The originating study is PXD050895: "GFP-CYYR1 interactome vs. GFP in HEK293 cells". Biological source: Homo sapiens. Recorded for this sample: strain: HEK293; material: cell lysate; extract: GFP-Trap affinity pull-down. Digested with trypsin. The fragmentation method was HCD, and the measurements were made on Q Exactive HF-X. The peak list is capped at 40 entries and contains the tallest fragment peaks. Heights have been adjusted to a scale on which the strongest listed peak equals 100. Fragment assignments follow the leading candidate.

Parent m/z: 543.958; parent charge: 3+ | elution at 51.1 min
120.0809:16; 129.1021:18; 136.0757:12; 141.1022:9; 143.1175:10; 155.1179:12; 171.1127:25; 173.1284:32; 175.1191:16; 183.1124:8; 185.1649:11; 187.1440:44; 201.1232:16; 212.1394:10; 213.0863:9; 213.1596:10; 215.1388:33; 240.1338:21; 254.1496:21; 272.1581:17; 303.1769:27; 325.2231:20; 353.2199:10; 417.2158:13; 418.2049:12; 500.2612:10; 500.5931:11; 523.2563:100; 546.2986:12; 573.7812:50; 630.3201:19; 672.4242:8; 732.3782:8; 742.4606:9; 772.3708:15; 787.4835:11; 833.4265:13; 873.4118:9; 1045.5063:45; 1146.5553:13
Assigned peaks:
143.1175	a(2)
171.1127	b(2)
173.1284	int TV-CO
175.1191	y(1)
183.1124	int TV-H2O
185.1649	int VI-CO
187.1440	int IT-CO
201.1232	int TV
213.0863	int PD
213.1596	int VI
215.1388	int IT
254.1496	b(3)-H2O
272.1581	b(3)
303.1769	y(3)
353.2199	b(4)-H2O
417.2158	y(7)++
418.2049	y(4)
523.2563	y(9)++
546.2986	y(5)
573.7812	y(10)++
630.3201	y(11)++
732.3782	y(6)
833.4265	y(7)
1045.5063	y(9)
1146.5553	y(10)
Hits:
- LGTVITPDTWKDGAR (prob. 99%)
Mods: none; Share of listed intensity explained: 75%; Backbone bonds with an ion: 11 of 14; Species: Homo sapiens; Residues the ladder does not order: L1-G2, P7-D8, G13-A14